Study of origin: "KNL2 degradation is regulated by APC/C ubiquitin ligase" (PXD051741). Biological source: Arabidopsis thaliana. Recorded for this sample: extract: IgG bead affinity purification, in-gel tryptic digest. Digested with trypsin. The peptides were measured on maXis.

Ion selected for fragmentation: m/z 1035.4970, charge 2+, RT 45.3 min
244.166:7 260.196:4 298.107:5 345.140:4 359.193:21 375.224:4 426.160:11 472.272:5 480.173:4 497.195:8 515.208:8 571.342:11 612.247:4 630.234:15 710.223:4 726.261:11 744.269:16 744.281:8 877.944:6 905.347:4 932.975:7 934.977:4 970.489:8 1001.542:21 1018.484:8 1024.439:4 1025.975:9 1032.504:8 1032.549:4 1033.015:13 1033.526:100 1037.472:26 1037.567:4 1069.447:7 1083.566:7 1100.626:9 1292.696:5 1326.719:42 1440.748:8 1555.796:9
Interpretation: EADQADNPEVTETVVLDPK - 0.99
Molecular formula: C87H140N22O36
Monoisotopic mass: 2068.9801 Da
Matched intensity: 46%
Bond coverage: 10 of 18
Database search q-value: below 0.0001
Order taken from the database: E1-D3, Q4-A5, P8-E9, T11-V14, P18-K19
Matched peaks: 244.166 -> y2, 298.107 -> b3-H2O, 359.193 -> y3, 426.160 -> b4-H2O, 472.272 -> y4, 497.195 -> b5-H2O, 515.208 -> b5, 571.342 -> y5, 630.234 -> b6, 726.261 -> b7-H2O, 744.281 -> b7, 877.944 -> y16(2+), 1001.542 -> y9, 1069.447 -> b10, 1100.626 -> y10, 1326.719 -> y12, 1440.748 -> y13, 1555.796 -> y14